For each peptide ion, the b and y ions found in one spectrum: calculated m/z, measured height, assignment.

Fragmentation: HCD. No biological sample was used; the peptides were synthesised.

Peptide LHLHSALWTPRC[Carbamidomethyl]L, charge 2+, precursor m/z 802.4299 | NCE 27
peak_mz 251.150 int 100 label b2 | peak_mz 364.234 int 89 label b3 | peak_mz 545.286 int 55 label y4 | peak_mz 646.334 int 30 label y5 | peak_mz 677.358 int 25 label y11(2+) | peak_mz 745.888 int 76 label y12(2+) | peak_mz 945.497 int 22 label y7 | peak_mz 958.526 int 20 label b8 | peak_mz 1016.535 int 23 label y8 | peak_mz 1103.567 int 71 label y9 |
peak_mz 1240.625 int 99 label y10 | peak_mz 1353.710 int 28 label y11

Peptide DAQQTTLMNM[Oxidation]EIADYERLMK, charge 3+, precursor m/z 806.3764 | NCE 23
peak_mz 147.113 int 3 label y1 | peak_mz 187.071 int 21 label b2 | peak_mz 315.130 int 23 label b3 | peak_mz 443.188 int 14 label b4 | peak_mz 544.236 int 14 label b5 | peak_mz 764.860 int 15 label y12(2+) | peak_mz 830.381 int 52 label y13(2+) | peak_mz 886.923 int 34 label y14(2+) | peak_mz 937.446 int 66 label y15(2+) | peak_mz 987.970 int 100 label y16(2+) |
peak_mz 1052.000 int 60 label y17(2+) | peak_mz 1116.029 int 3 label y18(2+)

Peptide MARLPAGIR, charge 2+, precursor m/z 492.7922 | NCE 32
peak_mz 175.119 int 86 label y1 | peak_mz 203.085 int 16 label b2 | peak_mz 257.161 int 5 label y5(2+) | peak_mz 285.165 int 1 label b5(2+) | peak_mz 288.203 int 2 label y2 | peak_mz 313.703 int 1 label y6(2+) | peak_mz 345.224 int 4 label y3 | peak_mz 349.194 int 7 label b7(2+) | peak_mz 359.186 int 34 label b3 | peak_mz 391.753 int 15 label y7(2+) |
peak_mz 405.736 int 3 label b8(2+) | peak_mz 416.262 int 5 label y4 | peak_mz 427.272 int 10 label y8(2+) | peak_mz 472.270 int 16 label b4 | peak_mz 513.314 int 100 label y5 | peak_mz 569.323 int 2 label b5 | peak_mz 626.398 int 51 label y6 | peak_mz 640.360 int 13 label b6 | peak_mz 697.381 int 58 label b7 | peak_mz 810.465 int 40 label b8

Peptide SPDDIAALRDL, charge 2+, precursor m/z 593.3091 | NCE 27
peak_mz 132.102 int 10 label y1 | peak_mz 185.092 int 12 label b2 | peak_mz 300.119 int 10 label b3 | peak_mz 403.230 int 11 label y3 | peak_mz 415.146 int 37 label b4 | peak_mz 470.248 int 10 label b9(2+) | peak_mz 516.314 int 13 label y4 | peak_mz 528.230 int 19 label b5 | peak_mz 549.793 int 30 label y10(2+) | peak_mz 587.351 int 38 label y5 |
peak_mz 599.267 int 9 label b6 | peak_mz 658.388 int 100 label y6 | peak_mz 771.472 int 22 label y7 | peak_mz 886.499 int 15 label y8 | peak_mz 1001.526 int 31 label y9

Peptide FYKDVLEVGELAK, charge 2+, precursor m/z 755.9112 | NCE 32
peak_mz 147.113 int 17 label y1 | peak_mz 218.150 int 23 label y2 | peak_mz 311.139 int 13 label b2 | peak_mz 331.234 int 20 label y3 | peak_mz 439.234 int 6 label b3 | peak_mz 460.277 int 5 label y4 | peak_mz 517.298 int 37 label y5 | peak_mz 526.277 int 1 label b9(2+) | peak_mz 554.261 int 37 label b4 | peak_mz 590.798 int 1 label b10(2+) |
peak_mz 600.845 int 92 label y11(2+) | peak_mz 616.366 int 39 label y6 | peak_mz 647.340 int 1 label b11(2+) | peak_mz 653.329 int 20 label b5 | peak_mz 682.377 int 20 label y12(2+) | peak_mz 745.409 int 47 label y7 | peak_mz 766.413 int 10 label b6 | peak_mz 858.493 int 76 label y8 | peak_mz 895.456 int 9 label b7 | peak_mz 957.562 int 43 label y9 |
peak_mz 994.524 int 6 label b8 | peak_mz 1051.546 int 4 label b9 | peak_mz 1072.589 int 100 label y10 | peak_mz 1180.589 int 10 label b10 | peak_mz 1200.683 int 50 label y11 | peak_mz 1293.672 int 3 label b11 | peak_mz 1363.747 int 3 label y12 | peak_mz 1364.710 int 3 label b12

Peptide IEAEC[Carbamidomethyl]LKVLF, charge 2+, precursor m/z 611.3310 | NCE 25
peak_mz 166.086 int 54 label y1 | peak_mz 243.134 int 100 label b2 | peak_mz 279.170 int 41 label y2 | peak_mz 314.171 int 20 label b3 | peak_mz 378.239 int 3 label y3 | peak_mz 390.228 int 1 label y6(2+) | peak_mz 422.715 int 6 label b7(2+) | peak_mz 443.214 int 9 label b4 | peak_mz 454.749 int 1 label y7(2+) | peak_mz 472.250 int 30 label b8(2+) |
peak_mz 490.268 int 9 label y8(2+) | peak_mz 506.334 int 15 label y4 | peak_mz 528.792 int 18 label b9(2+) | peak_mz 554.789 int 4 label y9(2+) | peak_mz 603.244 int 8 label b5 | peak_mz 619.418 int 11 label y5 | peak_mz 716.328 int 14 label b6 | peak_mz 779.448 int 23 label y6 | peak_mz 844.423 int 16 label b7 | peak_mz 908.491 int 19 label y7 |
peak_mz 943.492 int 83 label b8 | peak_mz 979.528 int 79 label y8 | peak_mz 1056.576 int 36 label b9 | peak_mz 1108.571 int 17 label y9

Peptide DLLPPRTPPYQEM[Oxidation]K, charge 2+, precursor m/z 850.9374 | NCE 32
peak_mz 147.113 int 16 label y1 | peak_mz 229.118 int 100 label b2 | peak_mz 294.148 int 32 label y2 | peak_mz 342.202 int 15 label b3 | peak_mz 423.191 int 5 label y3 | peak_mz 631.814 int 5 label y10(2+) | peak_mz 680.340 int 75 label y11(2+) | peak_mz 692.409 int 7 label b6 | peak_mz 736.882 int 4 label y12(2+) | peak_mz 793.424 int 28 label y13(2+) |
peak_mz 908.418 int 12 label y7 | peak_mz 1150.625 int 21 label b10 | peak_mz 1262.620 int 7 label y10 | peak_mz 1278.684 int 27 label b11 | peak_mz 1359.673 int 34 label y11 | peak_mz 1407.727 int 27 label b12

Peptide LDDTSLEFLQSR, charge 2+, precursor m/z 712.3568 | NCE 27
peak_mz 175.119 int 6 label y1 | peak_mz 229.118 int 27 label b2 | peak_mz 262.151 int 22 label y2 | peak_mz 344.145 int 28 label b3 | peak_mz 390.206 int 37 label y6(2+) | peak_mz 390.210 int 37 label y3 | peak_mz 445.193 int 21 label b4 | peak_mz 446.748 int 1 label y7(2+) | peak_mz 490.264 int 1 label y8(2+) | peak_mz 503.294 int 38 label y4 |
peak_mz 532.225 int 11 label b5 | peak_mz 540.788 int 1 label y9(2+) | peak_mz 645.309 int 8 label b6 | peak_mz 650.362 int 73 label y5 | peak_mz 774.352 int 7 label b7 | peak_mz 779.405 int 100 label y6 | peak_mz 892.489 int 59 label y7 | peak_mz 921.420 int 5 label b8 | peak_mz 979.521 int 71 label y8 | peak_mz 1034.504 int 3 label b9 |
peak_mz 1080.568 int 25 label y9 | peak_mz 1162.563 int 1 label b10 | peak_mz 1195.595 int 30 label y10 | peak_mz 1310.622 int 16 label y11